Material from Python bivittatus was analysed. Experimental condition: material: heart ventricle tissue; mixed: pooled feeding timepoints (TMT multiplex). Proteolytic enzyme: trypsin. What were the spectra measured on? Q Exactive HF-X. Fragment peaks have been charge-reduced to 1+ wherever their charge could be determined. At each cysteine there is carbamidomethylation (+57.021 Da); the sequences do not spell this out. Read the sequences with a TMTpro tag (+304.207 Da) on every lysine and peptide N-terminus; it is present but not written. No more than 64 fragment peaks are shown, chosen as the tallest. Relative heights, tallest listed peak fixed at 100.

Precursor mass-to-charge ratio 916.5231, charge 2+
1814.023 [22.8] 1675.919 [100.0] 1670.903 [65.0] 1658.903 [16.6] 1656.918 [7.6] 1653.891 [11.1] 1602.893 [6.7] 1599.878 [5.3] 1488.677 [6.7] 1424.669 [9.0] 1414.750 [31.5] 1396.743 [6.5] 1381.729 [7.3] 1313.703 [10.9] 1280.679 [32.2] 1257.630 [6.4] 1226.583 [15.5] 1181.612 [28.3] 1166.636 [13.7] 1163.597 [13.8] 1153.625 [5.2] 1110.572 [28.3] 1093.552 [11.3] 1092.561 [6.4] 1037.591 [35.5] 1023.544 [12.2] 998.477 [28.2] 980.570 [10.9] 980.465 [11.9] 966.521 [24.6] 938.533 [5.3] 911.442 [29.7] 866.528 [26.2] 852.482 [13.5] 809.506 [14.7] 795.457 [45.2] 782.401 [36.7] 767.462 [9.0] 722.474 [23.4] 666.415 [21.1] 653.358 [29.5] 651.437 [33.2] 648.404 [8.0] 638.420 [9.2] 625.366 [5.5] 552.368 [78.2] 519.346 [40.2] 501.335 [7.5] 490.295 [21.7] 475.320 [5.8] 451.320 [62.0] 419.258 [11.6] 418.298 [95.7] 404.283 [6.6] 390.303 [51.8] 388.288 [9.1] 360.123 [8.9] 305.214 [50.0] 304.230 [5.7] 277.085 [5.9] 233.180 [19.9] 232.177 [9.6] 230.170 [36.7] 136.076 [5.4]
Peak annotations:
451.320 y_1
552.368 y_2
651.437 y_3
722.474 y_4
809.506 y_5
866.528 y_6
980.570 y_7
1037.591 y_8
1166.636 y_9
1313.703 y_10
1414.750 y_11
418.298 b_1
519.346 b_2
666.415 b_3
795.457 b_4
852.482 b_5
966.521 b_6
1023.544 b_7
1110.572 b_8
1181.612 b_9
1280.679 b_10
1381.729 b_11
1396.743 y_11-H2O
501.335 b_2-H2O
648.404 b_3-H2O
1092.561 b_8-H2O
1093.552 b_8-NH3
1163.597 b_9-H2O
390.303 a_1
638.420 a_3
767.462 a_4
938.533 a_6
1153.625 a_9
305.214 whole tag
Likeliest peptide: ITFEGNGSAVTK (99%)
Elemental formula: C69[13C]14H136N16[15N]4O25 | Theoretical neutral mass: 1831.0337 Da | Precursor error: -1.1 ppm | Explained intensity: 61% | Bond coverage: 11 of 11 | Protein: Sorbin and SH3 domain-containing protein 2 isoform X1 (SORBS2, A0A9F5MUI1) | Position in protein: 1111-1122 | Species: Python bivittatus | Observed mass: 1831.032 Da | Stretches of unproven order: none